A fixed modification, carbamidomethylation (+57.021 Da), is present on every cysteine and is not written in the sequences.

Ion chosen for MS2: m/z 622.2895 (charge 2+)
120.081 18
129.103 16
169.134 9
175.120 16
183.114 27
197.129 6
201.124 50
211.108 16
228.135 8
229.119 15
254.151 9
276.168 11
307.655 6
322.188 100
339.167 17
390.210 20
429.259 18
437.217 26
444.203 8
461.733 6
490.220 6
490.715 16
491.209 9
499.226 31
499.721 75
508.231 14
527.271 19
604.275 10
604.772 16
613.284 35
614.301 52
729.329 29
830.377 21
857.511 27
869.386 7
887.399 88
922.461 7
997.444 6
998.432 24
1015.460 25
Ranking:
1. Q(deam)VQGTDSHNTR | 99%
Mods: deamidation on Q1
Precursor mass error: +4.5 ppm
Intensity explained: 65%
Bond coverage: 9 of 10
Taxon: Homo sapiens
Identified fragments:
175.120	y(1)
276.168	y(2)
390.210	y(3)
527.271	y(4)
614.301	y(5)
307.655	y(5)++
729.329	y(6)
830.377	y(7)
887.399	y(8)
444.203	y(8)++
1015.460	y(9)
508.231	y(9)++
229.119	b(2)
869.386	y(8)-H2O
997.444	y(9)-H2O
998.432	y(9)-NH3
499.226	y(9)-H2O++
499.721	y(9)-NH3++
211.108	b(2)-H2O
339.167	b(3)-H2O
201.124	a(2)
613.284	parent-H2O++
228.135	internal VQ

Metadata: Sample origin: Homo sapiens. Peptides were fragmented with HCD.